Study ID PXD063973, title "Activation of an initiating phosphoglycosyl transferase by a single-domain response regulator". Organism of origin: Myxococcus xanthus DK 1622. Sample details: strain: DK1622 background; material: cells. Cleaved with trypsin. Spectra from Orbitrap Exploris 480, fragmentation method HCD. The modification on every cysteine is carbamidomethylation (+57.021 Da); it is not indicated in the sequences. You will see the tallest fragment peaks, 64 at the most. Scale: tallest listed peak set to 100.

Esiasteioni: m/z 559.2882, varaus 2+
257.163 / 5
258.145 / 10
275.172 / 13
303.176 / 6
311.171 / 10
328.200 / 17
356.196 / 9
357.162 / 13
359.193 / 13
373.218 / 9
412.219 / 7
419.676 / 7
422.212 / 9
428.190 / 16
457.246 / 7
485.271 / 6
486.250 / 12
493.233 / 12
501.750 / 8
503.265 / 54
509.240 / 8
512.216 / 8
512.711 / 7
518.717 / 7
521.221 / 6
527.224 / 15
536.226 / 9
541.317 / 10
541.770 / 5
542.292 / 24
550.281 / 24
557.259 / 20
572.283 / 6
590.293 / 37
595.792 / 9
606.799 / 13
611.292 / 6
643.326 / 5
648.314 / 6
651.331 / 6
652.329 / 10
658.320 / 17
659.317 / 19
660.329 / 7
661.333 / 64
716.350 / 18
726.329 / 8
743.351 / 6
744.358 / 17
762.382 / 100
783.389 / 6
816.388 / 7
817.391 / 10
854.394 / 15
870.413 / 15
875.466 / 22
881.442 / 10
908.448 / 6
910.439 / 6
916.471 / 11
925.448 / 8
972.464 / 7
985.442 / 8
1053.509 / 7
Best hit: GANLTASPMQK, probability 99%
Modifications: none
Molecular formula: C46H80N14O16S
Monoisotopic mass: 1116.5597 Da
Error: +1.9 ppm
Matched intensity: 46%
Bond coverage: 6 of 10
Order taken from the database: G1-N3, P8-M9, Q10-K11
Peaks accounted for: y2-H2O (257.163), y2-NH3 (258.145), y2 (275.172), a4 (328.200), b4 (356.196), internal-PMQ (357.162), b5 (457.246), y9-H2O++ (486.250), y4 (503.265), precursor-H2O++ (550.281), y5-H2O (572.283), y5 (590.293), y6-H2O (643.326), y6 (661.333), y7 (762.382), y8 (875.466)